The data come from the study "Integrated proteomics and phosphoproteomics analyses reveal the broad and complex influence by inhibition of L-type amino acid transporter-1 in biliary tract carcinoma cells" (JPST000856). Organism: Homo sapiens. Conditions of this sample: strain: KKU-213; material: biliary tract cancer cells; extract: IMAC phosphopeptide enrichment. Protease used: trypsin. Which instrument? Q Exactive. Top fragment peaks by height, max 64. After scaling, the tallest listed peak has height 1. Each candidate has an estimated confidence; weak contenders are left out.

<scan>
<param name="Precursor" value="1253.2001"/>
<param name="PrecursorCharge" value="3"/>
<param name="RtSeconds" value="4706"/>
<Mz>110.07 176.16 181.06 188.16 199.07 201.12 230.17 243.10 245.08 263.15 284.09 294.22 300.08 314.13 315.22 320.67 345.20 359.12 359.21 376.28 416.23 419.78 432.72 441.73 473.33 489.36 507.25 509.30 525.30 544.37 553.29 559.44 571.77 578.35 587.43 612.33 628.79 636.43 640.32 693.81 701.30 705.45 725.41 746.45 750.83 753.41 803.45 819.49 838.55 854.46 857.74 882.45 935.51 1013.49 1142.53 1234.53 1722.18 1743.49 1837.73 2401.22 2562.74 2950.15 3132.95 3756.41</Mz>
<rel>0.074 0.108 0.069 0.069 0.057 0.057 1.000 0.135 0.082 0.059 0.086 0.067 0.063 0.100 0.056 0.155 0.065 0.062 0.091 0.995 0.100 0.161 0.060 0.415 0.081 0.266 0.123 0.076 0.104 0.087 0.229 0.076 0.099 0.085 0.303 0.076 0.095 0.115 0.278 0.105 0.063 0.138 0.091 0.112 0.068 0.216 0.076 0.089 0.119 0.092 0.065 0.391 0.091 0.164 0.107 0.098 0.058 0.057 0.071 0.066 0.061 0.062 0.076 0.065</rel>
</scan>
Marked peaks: y1+ +K(tmt) 376.28, y2+ +L 489.36, y3+ +F 636.43, b1+ +(tmt)-E 359.21, b2+ +G 416.23, b3+ +H 553.29, b4+ +S 640.32, b4++ 320.67, b5+ +L 753.41, b6+ +E 882.45, b6++ 441.73, b7+ +M 1013.49, b7++ 507.25, b8+ +E 1142.53, b8++ 571.77, b9++ +N 628.79, y4-H3PO4+ 705.45, y5-H3PO4+ 819.49, b6-H2O++ 432.72, a3+ 525.30, a4+ 612.33, a5+ 725.41, a6+ 854.46, int SL 201.12, int DE 245.08, imm. H 110.07, intact tag 230.17
Shortlist:
  (tmt)-EGHSLEMENENLVENGADS(ph)DEDDNS(ph)FLK(tmt) picked at isotope +2, 35%
  (tmt)-EGHSLEMENENLVEN(deam)GADS(ph)DEDDNS(ph)FLK(tmt) picked at isotope +1, 25%
  (tmt)-EGHSLEMENEN(deam)LVENGADS(ph)DEDDNS(ph)FLK(tmt) picked at isotope +1, 25%
  (tmt)-EGHSLEMEN(deam)ENLVENGADS(ph)DEDDNS(ph)FLK(tmt) picked at isotope +1, 5%
Deamidation and a 13C precursor both add about 1 Da.
Neutral mass: 3756.578 Da (M+2 peak)